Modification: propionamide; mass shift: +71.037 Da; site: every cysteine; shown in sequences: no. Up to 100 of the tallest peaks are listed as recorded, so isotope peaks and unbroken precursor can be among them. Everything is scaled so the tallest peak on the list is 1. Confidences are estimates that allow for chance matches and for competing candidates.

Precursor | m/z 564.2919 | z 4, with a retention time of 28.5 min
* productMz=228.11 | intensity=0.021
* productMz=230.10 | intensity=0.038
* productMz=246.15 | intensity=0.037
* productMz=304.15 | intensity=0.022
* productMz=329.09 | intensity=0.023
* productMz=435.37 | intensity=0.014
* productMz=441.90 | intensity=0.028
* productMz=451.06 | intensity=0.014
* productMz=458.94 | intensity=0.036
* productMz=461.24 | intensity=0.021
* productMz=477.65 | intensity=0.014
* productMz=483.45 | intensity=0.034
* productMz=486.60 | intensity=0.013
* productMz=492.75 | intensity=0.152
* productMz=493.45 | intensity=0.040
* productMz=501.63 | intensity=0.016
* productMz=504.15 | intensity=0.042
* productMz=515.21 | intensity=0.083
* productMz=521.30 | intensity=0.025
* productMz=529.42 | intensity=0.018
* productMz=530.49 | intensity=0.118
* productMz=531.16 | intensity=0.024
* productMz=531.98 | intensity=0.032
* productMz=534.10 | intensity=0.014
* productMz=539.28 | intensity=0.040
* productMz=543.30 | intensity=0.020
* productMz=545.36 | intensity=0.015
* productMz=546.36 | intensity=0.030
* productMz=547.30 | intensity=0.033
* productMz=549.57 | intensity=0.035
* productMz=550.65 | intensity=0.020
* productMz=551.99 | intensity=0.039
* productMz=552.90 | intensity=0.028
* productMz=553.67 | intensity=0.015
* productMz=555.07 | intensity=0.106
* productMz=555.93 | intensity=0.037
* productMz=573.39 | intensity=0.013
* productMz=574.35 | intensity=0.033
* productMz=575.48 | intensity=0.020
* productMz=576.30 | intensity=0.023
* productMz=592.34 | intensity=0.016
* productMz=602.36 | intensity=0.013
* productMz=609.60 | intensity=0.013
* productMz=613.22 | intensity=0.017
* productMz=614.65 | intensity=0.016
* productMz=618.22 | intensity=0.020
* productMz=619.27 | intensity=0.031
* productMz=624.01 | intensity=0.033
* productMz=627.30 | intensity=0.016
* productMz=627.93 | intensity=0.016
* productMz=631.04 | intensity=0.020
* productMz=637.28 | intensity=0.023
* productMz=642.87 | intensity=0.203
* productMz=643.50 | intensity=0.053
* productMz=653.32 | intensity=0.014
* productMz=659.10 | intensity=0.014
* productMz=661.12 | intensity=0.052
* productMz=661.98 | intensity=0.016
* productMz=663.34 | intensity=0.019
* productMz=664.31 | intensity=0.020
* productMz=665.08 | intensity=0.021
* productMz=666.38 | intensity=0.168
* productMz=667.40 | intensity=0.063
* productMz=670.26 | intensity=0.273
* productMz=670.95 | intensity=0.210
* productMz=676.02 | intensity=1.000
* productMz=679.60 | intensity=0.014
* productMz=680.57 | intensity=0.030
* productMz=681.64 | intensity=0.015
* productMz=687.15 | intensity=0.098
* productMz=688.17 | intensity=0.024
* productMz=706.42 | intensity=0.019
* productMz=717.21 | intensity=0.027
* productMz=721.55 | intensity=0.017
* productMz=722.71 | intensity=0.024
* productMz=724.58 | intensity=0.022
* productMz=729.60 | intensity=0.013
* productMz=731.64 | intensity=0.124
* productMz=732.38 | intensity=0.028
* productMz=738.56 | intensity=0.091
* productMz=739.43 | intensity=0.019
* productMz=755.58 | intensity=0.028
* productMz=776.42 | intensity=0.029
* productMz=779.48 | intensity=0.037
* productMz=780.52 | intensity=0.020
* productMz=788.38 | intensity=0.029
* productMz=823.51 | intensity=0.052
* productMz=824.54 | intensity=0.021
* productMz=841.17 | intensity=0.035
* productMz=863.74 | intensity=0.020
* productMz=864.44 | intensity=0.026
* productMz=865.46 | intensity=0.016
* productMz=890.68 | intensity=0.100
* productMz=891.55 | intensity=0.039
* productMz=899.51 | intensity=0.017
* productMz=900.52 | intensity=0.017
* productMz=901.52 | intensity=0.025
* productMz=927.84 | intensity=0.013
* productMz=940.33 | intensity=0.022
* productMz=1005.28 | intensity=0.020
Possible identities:
- TKVAESEHGGITQHIGAYEVK, secure
Mods: none
Matched intensity: 45%
Backbone bonds with an ion: 8 of 20
Precursor neutral mass: 2253.138 Da
Stretches of unproven order: T1-K2, A4-E7, G9-I11, T12-H14, G16-E19, V20-K21
Labelled peaks: 230.10 (b2), 246.15 (y2), 492.75 (b14+++), 530.49 (b15+++), 555.07 (b11++), 642.87 (y18+++), 666.38 (y6), 667.40 (y6 iso1), 676.02 (y19+++), 687.15 (y13++), 738.56 (b14++), 755.58 (y14++), 779.48 (y7), 780.52 (y7 iso1), 864.44 (b8-H2O), 865.46 (b8-H2O iso1)

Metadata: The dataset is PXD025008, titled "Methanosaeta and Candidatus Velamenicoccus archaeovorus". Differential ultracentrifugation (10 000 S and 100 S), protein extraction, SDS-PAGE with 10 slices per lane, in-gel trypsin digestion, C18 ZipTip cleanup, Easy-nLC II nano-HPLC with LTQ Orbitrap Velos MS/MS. Experimental condition: run type: fraction series; organism: Methanosaeta and Candidatus Velamenicoccus archaeovorus (enrichment culture); material: cells; medium: methanogenic medium with limonene as carbon source; extract: 10 000 S pellet (10kS cells); fraction: gel slice 04. The digest was prepared with trypsin. For these measurements the instrument was LTQ Orbitrap Velos and fragmentation was done by CID. Expect fragment mass errors of up to 0.5 m/z.